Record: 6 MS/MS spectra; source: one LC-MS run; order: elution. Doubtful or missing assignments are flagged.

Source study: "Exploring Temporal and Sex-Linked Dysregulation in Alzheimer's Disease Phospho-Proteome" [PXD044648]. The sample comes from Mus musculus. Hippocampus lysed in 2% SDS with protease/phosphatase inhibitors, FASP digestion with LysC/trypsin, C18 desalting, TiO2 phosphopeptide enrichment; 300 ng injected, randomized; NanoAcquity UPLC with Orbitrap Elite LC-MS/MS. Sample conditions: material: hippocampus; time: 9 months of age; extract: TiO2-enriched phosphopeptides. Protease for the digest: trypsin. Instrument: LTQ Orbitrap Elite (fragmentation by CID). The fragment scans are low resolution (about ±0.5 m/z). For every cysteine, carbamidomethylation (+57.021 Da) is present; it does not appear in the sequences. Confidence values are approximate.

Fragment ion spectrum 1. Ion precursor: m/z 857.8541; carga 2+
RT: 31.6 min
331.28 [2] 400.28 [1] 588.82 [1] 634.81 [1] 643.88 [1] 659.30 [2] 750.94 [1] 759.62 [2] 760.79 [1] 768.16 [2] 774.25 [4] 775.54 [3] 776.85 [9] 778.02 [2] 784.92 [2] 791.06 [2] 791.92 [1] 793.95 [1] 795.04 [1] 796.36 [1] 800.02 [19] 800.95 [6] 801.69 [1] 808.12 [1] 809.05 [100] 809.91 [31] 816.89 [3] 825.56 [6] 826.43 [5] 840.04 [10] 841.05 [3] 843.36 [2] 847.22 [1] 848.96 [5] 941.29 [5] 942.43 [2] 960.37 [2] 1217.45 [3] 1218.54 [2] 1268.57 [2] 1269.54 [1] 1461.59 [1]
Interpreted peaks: none made
Candidate: unassigned

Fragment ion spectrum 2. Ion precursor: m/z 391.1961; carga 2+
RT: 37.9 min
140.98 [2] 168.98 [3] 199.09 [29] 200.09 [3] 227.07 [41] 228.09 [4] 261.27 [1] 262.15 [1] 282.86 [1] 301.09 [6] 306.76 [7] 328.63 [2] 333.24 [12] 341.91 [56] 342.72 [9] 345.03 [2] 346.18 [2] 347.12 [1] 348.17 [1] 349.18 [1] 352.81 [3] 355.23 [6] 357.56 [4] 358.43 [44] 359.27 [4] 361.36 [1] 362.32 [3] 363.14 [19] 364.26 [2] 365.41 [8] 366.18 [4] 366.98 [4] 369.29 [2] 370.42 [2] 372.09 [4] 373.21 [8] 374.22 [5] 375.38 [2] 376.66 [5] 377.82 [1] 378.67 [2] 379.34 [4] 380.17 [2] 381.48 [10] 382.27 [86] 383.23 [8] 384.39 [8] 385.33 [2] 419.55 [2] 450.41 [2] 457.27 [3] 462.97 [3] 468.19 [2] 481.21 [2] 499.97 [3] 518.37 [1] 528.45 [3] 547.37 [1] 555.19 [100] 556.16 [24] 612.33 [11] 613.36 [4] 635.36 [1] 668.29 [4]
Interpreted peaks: 301.09 (y3 +PGK), 555.19 (y5 +SS[Phospho]), 668.29 (y6 +L), 227.07 (b2 +LL), 481.21 (b4 +SS[Phospho]), 457.27 (y5-H3PO4), 199.09 (a2), 341.91 (parent-H3PO4 2+), 382.27 (parent-H2O 2+), 556.16 (y5 isotope)
Candidate: LLSS[Phospho]PGK
Certainty: probable
Other possibilities: none

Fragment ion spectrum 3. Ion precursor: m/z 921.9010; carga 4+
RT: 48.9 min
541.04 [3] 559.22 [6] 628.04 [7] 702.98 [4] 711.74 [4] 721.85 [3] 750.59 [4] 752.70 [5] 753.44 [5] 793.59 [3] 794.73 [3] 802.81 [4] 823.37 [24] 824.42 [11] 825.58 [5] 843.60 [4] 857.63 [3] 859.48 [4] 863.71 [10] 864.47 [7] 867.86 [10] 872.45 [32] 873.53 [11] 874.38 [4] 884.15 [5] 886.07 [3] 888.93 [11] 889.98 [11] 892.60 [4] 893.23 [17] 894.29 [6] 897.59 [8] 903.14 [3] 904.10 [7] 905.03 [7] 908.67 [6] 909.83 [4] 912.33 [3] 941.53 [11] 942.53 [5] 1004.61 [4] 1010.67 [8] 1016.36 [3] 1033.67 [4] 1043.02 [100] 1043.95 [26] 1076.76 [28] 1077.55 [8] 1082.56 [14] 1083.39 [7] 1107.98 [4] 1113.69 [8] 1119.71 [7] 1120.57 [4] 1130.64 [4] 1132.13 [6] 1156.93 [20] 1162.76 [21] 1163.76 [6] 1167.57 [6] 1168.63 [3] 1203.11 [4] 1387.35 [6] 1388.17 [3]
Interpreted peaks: 941.53 (y17 2+), 1082.56 (y19 2+ +TT[Phospho]), 1132.13 (y20 2+ +V), 1167.57 (y21 2+ +A), 1203.11 (y22 2+ +A), 1043.02 (y29 3+), 1076.76 (y30 3+ +T), 1162.76 (y32 3+ +EE), 559.22 (b5), 912.33 (b8 +PQQ), 1033.67 (y19-H3PO4 2+)
Candidate: AQEETPQQPEAAAAVTT[Phospho]PVT[Phospho]PAGHSHPETNSNEK
Certainty: outside chance
Other possibilities: AQEETPQQPEAAAAVT[Phospho]TPVT[Phospho]PAGHSHPETNSNEK - outside chance; AQEETPQQPEAAAAVTT[Phospho]PVTPAGHSHPETNS[Phospho]NEK - outside chance; AQEETPQQPEAAAAVT[Phospho]TPVTPAGHSHPETNS[Phospho]NEK - outside chance
The doubt is over which residue is modified.

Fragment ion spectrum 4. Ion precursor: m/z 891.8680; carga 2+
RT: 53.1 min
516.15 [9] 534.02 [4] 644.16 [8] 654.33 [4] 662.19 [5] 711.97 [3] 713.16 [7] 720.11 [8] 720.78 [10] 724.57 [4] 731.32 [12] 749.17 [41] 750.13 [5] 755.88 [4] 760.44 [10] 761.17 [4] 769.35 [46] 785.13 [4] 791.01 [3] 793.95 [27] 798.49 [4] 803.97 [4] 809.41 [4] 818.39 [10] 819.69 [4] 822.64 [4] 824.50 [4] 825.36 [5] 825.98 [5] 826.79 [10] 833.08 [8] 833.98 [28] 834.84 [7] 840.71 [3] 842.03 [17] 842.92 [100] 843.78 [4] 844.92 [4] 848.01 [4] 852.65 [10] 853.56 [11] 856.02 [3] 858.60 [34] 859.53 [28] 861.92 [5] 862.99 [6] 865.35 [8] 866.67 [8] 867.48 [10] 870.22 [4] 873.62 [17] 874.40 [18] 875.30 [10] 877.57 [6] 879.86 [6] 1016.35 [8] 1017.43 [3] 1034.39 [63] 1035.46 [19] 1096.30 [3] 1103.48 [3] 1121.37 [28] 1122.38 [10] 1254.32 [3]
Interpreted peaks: 654.33 (y6), 769.35 (y7 +D), 1034.39 (y10 +PPA), 1121.37 (y11 +S), 534.02 (b5), 662.19 (b6 +Q), 749.17 (b7 +S), 1016.35 (y10-H2O), 1103.48 (y11-H2O), 516.15 (b5-H2O), 644.16 (b6-H2O), 731.32 (b7-H2O), 842.92 (parent-H3PO4 2+), 750.13 (b7 isotope), 1035.46 (y10 isotope), 1122.38 (y11 isotope)
Candidate: [Gln->pyro-Glu]-QGS[Phospho]PTQSPPADTSFGSR
Certainty: probable
Other possibilities: none

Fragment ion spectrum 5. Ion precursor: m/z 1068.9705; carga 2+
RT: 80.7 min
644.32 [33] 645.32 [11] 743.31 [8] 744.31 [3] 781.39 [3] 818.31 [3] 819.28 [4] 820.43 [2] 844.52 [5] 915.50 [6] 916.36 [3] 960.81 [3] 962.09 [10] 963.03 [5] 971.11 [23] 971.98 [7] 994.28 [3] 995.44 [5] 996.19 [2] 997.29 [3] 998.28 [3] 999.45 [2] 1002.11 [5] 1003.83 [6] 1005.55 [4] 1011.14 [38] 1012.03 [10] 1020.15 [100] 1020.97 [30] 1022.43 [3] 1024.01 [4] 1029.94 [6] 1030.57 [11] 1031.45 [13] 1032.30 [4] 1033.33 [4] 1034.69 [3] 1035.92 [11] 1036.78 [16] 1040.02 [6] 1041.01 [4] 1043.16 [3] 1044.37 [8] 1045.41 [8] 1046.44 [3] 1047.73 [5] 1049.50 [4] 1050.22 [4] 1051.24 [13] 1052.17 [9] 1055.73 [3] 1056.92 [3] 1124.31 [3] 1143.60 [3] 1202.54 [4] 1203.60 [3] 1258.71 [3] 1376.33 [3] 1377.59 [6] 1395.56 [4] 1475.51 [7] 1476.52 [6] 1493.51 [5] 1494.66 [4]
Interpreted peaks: 644.32 (y5), 743.31 (y6 +V), 844.52 (y7 +T), 915.50 (y8 +A), 1044.37 (y9 +E), 1143.60 (y10 +V), 1258.71 (y11 +D), 994.28 (b8), 1493.51 (b13), 781.39 (b7-H3PO4), 995.44 (b9-H3PO4), 1124.31 (b10-H3PO4), 1395.56 (b13-H3PO4), 1475.51 (b13-H2O), 1020.15 (parent-H3PO4 2+), 645.32 (y5 isotope), 744.31 (y6 isotope), 916.36 (y8 isotope), 1494.66 (b13 isotope)
Candidate: KS[Phospho]S[Phospho]TVSEDVEATVPMLQR
Certainty: outside chance
Other possibilities: KS[Phospho]STVS[Phospho]EDVEATVPMLQR - outside chance; KSS[Phospho]TVS[Phospho]EDVEATVPMLQR - outside chance; KS[Phospho]ST[Phospho]VSEDVEATVPMLQR - outside chance
The doubt is over which residue is modified.

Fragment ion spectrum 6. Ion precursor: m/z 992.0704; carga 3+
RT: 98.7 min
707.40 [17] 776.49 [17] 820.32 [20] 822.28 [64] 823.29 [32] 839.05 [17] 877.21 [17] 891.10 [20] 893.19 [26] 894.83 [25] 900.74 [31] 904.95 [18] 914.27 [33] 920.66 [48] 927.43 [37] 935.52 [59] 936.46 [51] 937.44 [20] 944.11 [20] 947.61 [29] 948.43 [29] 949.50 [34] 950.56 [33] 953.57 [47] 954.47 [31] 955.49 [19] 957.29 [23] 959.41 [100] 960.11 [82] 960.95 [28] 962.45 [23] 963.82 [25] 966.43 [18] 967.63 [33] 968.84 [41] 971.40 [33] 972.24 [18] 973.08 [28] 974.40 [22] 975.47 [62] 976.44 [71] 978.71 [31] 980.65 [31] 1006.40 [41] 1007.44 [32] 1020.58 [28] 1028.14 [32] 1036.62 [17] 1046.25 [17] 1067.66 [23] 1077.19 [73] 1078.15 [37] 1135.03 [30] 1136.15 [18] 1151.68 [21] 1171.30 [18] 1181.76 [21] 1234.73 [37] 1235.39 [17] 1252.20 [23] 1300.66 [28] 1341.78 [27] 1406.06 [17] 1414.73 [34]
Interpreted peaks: 707.40 (y6), 822.28 (y7 +D), 935.52 (y8 +L), 1006.40 (y9 +A), 974.40 (b9), 893.19 (b16 2+), 949.50 (b17 2+ +L), 1234.73 (b23 2+), 1414.73 (b26 2+ +MTQ), 971.40 (b19-H3PO4 2+), 1028.14 (b20-H3PO4 2+), 1020.58 (b19 2+ or y19-H2O 2+), 1077.19 (b20 2+ or y10), 959.41 (parent-H3PO4 3+), 823.29 (y7 isotope), 1007.44 (y9 isotope)
Candidate: SEPSS[Phospho]PDHGSS[Phospho]AIEQDLAALDAEMTQK
Certainty: outside chance
Other possibilities: SEPS[Phospho]S[Phospho]PDHGSSAIEQDLAALDAEMTQK - outside chance; SEPSS[Phospho]PDHGS[Phospho]SAIEQDLAALDAEMTQK - outside chance; S[Phospho]EPSS[Phospho]PDHGSSAIEQDLAALDAEMTQK - outside chance
The doubt is over which residue is modified.